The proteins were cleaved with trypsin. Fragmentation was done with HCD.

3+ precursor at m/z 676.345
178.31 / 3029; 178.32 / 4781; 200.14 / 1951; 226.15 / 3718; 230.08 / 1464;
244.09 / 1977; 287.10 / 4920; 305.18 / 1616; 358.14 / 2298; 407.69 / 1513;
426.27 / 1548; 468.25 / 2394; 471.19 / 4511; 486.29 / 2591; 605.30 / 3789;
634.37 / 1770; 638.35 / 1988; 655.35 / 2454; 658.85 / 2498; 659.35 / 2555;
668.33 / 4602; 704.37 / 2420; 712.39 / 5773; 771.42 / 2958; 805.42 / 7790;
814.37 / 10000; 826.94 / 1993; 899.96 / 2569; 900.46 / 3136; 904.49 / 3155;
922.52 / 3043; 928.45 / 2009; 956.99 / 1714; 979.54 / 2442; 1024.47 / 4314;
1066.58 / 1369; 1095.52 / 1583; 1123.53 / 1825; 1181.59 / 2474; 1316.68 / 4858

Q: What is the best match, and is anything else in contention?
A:
* [Carbamyl]-ADGAQPKPTDVVTVHYTGK | 85%
* none of these | 15%

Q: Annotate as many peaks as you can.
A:
* 226.15 = int PK
* 230.08 = b2
* 244.09 = int DGA
* 287.10 = b3
* 305.18 = y3
* 358.14 = b4
* 468.25 = y4
* 605.30 = y5
* 638.35 = int PKPTDV
* 658.85 = y12^2+
* 659.35 = y12^2+ isotope
* 704.37 = y6
* 771.42 = y14^2+
* 805.42 = y7
* 826.94 = y15-17^2+
* 904.49 = y8
* 956.99 = y18^2+
* 1024.47 = b10
* 1123.53 = b11
* 1316.68 = y12

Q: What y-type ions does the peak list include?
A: y3, y4, y5, y6, y7, y8, y12, y14 and y18.